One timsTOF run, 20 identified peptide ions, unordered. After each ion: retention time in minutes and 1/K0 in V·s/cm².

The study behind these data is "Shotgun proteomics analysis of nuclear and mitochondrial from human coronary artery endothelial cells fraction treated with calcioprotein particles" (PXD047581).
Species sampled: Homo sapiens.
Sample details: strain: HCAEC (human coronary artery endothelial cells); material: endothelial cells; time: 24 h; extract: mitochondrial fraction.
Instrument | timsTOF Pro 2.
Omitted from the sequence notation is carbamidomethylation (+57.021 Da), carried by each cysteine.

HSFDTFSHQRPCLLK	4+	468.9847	18.8	0.783
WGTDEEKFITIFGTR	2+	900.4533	42.3	1.113
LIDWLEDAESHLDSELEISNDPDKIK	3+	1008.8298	49.4	1.181
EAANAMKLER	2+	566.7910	9.4	0.884
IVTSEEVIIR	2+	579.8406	23.5	0.864
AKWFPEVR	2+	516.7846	20.3	0.841
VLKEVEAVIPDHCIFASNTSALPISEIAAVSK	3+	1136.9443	47.3	1.115
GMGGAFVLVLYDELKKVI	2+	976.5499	54.1	1.261
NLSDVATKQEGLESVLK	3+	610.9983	30.4	0.807
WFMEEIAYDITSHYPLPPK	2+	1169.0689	51.3	1.347
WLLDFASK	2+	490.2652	41.5	0.823
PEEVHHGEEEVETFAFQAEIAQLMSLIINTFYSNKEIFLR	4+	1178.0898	54.6	1.173
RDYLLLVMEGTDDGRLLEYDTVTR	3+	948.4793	46.4	1.017
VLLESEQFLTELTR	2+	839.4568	47.0	1.076
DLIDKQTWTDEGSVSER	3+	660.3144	25.3	0.819
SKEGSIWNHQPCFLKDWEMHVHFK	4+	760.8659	37.2	0.931
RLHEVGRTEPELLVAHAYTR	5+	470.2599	19.2	0.836
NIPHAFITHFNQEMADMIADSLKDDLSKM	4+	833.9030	51.6	1.060
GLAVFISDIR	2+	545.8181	39.9	0.882
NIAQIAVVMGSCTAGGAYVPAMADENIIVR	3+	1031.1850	50.3	1.266